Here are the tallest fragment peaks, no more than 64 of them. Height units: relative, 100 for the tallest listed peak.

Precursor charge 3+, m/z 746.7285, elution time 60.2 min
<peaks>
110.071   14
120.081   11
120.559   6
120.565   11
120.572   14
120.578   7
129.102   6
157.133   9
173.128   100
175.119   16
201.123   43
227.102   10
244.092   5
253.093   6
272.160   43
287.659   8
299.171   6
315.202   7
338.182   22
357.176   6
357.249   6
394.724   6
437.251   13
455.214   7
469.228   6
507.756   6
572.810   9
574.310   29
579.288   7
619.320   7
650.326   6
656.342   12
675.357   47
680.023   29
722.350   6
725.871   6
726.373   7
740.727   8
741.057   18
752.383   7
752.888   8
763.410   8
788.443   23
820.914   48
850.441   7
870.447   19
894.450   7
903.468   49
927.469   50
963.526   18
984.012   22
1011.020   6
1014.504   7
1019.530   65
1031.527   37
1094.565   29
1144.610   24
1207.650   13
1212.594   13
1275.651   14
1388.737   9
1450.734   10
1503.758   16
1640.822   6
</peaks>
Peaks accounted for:
m/z 175.119: y1+ +R
m/z 338.182: y2+ +Y
m/z 437.251: y3+ +V
m/z 574.310: y4+ +H
m/z 287.659: y4++
m/z 675.357: y5+ +T
m/z 788.443: y6+ +I
m/z 394.724: y6++
m/z 903.468: y7+ +D
m/z 1031.527: y8+ +Q
m/z 1144.610: y9+ +L
m/z 572.810: y9++
m/z 1275.651: y10+ +M
m/z 1388.737: y11+ +L
m/z 1503.758: y12+ +D
m/z 752.383: y12++
m/z 1640.822: y13+ +H
m/z 820.914: y13++
m/z 870.447: y14++ +V
m/z 927.469: y15++ +N
m/z 984.012: y16++ +I
m/z 656.342: y16+++
m/z 1019.530: y17++ +A
m/z 680.023: y17+++
m/z 201.123: b2+ +SL
m/z 272.160: b3+ +A
m/z 850.441: b8+
m/z 963.526: b9+ +L
m/z 1094.565: b10+ +M
m/z 1207.650: b11+ +L
m/z 1450.734: b13+ +QD
m/z 725.871: b13++
m/z 1014.504: y8-NH3+
m/z 507.756: y8-NH3++
m/z 1011.020: y17-NH3++
m/z 173.128: a2+
m/z 740.727: prec-H2O+++
m/z 741.057: prec-NH3+++
m/z 244.092: internal-QD
m/z 253.093: internal-HD
m/z 299.171: internal-AIN
m/z 357.176: internal-LQD
m/z 110.071: immonium H
m/z 726.373: b13++ 13C
m/z 752.888: y12++ 13C
Rank 1: SLAINVHDLMLQDITHVYR 99%
Mods: none
Elemental formula: C99H160N28O29S
Monoisotopic mass: 2237.1627 Da
Precursor error: +0.4 ppm
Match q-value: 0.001
Protein's organism: Caenorhabditis elegans
Stretches of unproven order: S1-L2

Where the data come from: The analysed material came from Caenorhabditis elegans. Conditions of this sample: treatment: BS3 cross-linking; dose: 0.5 mM BS3; extract: in-gel trypsin digest of cross-linked bands. The protein sample was treated with trypsin for digestion. Instrument used: Orbitrap Ascend.